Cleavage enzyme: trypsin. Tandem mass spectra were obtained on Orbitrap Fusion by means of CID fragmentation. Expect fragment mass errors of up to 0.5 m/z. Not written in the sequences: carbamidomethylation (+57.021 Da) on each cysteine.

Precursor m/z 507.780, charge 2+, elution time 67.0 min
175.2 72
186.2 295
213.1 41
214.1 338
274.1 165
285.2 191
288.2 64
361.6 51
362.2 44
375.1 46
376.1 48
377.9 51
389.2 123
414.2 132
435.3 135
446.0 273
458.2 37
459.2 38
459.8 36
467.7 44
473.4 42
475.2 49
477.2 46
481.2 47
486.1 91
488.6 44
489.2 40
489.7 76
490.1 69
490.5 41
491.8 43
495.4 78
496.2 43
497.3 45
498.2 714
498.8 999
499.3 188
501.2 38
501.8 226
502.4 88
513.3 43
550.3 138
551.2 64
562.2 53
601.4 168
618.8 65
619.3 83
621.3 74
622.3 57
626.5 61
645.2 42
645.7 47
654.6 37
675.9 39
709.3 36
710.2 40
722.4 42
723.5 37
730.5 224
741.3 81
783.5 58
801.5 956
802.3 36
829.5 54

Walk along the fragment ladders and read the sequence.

Precursor (2+) at m/z 507.780: neutral mass 1013.545 Da.

y ladder from the C-terminus, baseline water + proton = 19.018:
y1 175.2: +156.2 = R
y2 274.1: +98.9 = V
y3 389.2: +115.1 = D
y4 502.4: +113.2 = L/I
y5 601.4: +99.0 = V
y6 730.5: +129.1 = E
y7 801.5: +71.0 = A
The whole peptide (MH+) lies 213.1 above the last y ion, matching a gap consistent with G + R, or N + V

The b ions, taken from the N-terminus, build up from a proton (1.007):
b2 214.1: +213.1 = a gap consistent with G + R, or N + V
b3 285.2: +71.1 = A
b4 414.2: +129.0 = E
b5 513.3: +99.1 = V
b7 741.3: +228.0 = a gap consistent with D + L/I, or E + V, or M + P, or N + N
Going from the last b ion to the whole peptide (MH+ minus water): 255.2 = a gap consistent with R + V

That gives (213.1 Da)AEVLDVR; these steps do not settle the rest. L stands for leucine or isoleucine, which have the same mass.

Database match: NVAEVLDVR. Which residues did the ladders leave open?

NV accounts for the 213.1 gap (calc. 213.111).
Peptide mass: 1013.551 Da (calculated).

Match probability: 0.99
Ion assignments: 175.2 -> y1 | 186.2 -> a2 | 214.1 -> b2 | 274.1 -> y2 | 285.2 -> b3 | 389.2 -> y3 | 414.2 -> b4 | 498.8 -> p-H2O^2+ | 502.4 -> y4 | 513.3 -> b5 | 601.4 -> y5 | 730.5 -> y6 | 741.3 -> b7 | 783.5 -> y7-H2O | 801.5 -> y7